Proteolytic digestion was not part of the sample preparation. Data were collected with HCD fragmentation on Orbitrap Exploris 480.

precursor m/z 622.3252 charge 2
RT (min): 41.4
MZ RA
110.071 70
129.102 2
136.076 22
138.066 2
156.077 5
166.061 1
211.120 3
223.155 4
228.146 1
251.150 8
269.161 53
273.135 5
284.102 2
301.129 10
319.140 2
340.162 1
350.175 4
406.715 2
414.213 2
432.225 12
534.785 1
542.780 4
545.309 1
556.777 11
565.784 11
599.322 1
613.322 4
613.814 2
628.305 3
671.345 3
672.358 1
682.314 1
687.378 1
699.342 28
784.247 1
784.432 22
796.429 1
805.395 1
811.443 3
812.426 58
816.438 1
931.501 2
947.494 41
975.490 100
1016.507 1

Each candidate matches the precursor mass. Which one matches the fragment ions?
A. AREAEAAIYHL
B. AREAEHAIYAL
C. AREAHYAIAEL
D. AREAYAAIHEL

Answer: A
For the b and y ions, the match counts are 13 for A, 5 for B, 4 for C and 4 for D.

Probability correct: 99%
What each peak is: 110.071 (H immonium) | 136.076 (Y immonium) | 211.120 (b2-NH3) | 228.146 (b2) | 251.150 (y2-H2O) | 269.161 (y2) | 273.135 (int(YH-CO)) | 301.129 (int(YH)) | 340.162 (b3-NH3) | 350.175 (b7 2+) | 406.715 (b8 2+) | 414.213 (y3-H2O) | 432.225 (y3) | 545.309 (y4) | 556.777 (b10 2+) | 613.322 (precursor-H2O 2+) | 613.814 (precursor-NH3 2+) | 628.305 (b6) | 671.345 (a7) | 682.314 (b7-NH3) | 687.378 (y6) | 699.342 (b7) | 784.432 (a8) | 812.426 (b8) | 947.494 (a9) | 975.490 (b9) | 1016.507 (y9)